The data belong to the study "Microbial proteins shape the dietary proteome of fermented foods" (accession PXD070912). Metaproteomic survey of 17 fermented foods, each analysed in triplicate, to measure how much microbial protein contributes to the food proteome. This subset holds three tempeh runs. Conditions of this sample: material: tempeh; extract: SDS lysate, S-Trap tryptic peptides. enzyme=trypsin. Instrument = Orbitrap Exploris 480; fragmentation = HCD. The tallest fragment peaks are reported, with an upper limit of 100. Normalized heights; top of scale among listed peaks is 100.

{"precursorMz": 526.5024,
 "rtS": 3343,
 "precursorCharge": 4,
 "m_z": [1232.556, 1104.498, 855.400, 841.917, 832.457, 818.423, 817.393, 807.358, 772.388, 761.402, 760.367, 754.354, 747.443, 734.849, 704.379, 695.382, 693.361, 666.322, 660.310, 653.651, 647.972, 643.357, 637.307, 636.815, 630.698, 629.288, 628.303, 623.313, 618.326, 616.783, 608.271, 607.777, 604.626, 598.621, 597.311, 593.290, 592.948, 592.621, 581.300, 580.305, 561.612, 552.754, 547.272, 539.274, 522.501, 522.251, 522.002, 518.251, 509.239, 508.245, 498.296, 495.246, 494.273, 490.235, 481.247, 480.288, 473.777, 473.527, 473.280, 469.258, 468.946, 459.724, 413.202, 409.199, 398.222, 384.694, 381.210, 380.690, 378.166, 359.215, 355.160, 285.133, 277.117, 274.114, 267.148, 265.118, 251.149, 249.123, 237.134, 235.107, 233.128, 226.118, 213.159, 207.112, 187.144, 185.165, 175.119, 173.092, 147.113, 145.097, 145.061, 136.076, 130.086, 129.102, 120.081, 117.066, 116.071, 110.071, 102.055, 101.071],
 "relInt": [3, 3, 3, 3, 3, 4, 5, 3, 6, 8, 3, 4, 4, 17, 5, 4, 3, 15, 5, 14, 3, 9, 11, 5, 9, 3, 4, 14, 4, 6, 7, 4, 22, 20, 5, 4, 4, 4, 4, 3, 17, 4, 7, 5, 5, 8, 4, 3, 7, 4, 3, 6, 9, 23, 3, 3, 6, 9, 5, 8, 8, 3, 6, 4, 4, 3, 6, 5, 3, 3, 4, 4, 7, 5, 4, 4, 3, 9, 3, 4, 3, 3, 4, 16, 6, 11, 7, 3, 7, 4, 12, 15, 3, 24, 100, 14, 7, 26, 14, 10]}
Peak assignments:
175.119: y(1)
494.273: y(4)
623.313: y(5)
760.367: y(6)
380.690: y(6)++
817.393: y(7)
409.199: y(7)++
459.724: y(8)++
495.246: y(9)++
1104.498: y(10)
552.754: y(10)++
1232.556: y(11)
616.783: y(11)++
666.322: y(12)++
734.849: y(13)++
490.235: y(13)+++
841.917: y(15)++
561.612: y(15)+++
604.626: y(16)+++
653.651: y(17)+++
145.061: b(2)
593.290: b(11)++
607.777: y(11)-H2O++
608.271: y(11)-NH3++
274.114: b(3)-H2O
754.354: b(7)-H2O
117.066: a(2)
522.002: precursor-H2O++++
522.251: precursor-NH3++++
145.097: int AT-CO
173.092: int AT
207.112: int SF-CO
235.107: int SF
237.134: int HV
249.123: int FE-CO
251.149: int IH
277.117: int FE
378.166: int FET
101.071: imm(Q)
102.055: imm(E)
110.071: imm(H)
120.081: imm(F)
522.501: precursor-NH3++++ isotope
Candidates, best first:
- GSFETIHVQDATGHEFATR (99%)
Molecular formula: C91H135N27O31
Calculated mass: 2101.9817 Da
Mass error: -0.6 ppm
Explained intensity: 58%
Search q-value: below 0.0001
Precursor neutral mass: 2101.980 Da